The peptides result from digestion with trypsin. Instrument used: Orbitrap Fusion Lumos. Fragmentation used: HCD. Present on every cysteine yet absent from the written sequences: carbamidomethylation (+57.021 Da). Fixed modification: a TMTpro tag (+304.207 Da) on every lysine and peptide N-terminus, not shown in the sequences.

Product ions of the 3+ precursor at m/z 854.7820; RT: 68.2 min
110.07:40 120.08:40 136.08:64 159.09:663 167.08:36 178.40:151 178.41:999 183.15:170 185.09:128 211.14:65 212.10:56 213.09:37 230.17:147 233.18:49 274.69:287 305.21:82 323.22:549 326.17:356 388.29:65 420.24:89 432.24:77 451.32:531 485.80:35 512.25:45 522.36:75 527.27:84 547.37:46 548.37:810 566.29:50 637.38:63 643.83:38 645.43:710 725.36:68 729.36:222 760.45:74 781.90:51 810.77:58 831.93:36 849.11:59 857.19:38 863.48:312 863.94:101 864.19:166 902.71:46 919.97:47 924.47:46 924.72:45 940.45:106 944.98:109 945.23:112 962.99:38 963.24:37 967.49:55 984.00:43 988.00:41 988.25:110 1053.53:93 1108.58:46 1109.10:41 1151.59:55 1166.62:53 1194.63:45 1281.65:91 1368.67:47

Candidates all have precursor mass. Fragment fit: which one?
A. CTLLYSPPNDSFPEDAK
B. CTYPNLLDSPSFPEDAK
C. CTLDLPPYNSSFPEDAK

B: CTYPNLLDSPSFPEDAK. In terms of matched b and y ions, the counts are 6 for A, 13 for B and 6 for C.

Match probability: 0.90
Interpreted peaks: 120.08 imm. F | 136.08 imm. Y | 305.21 tag ion | 432.24 y5++ | 451.32 y1+ | 522.36 y2+ | 566.29 b2+ | 637.38 y3+ | 729.36 b3+ | 863.48 y5+ | 940.45 b5+ | 1053.53 b6+ | 1166.62 b7+ | 1194.63 y8+ | 1281.65 b8+ | 1368.67 b9+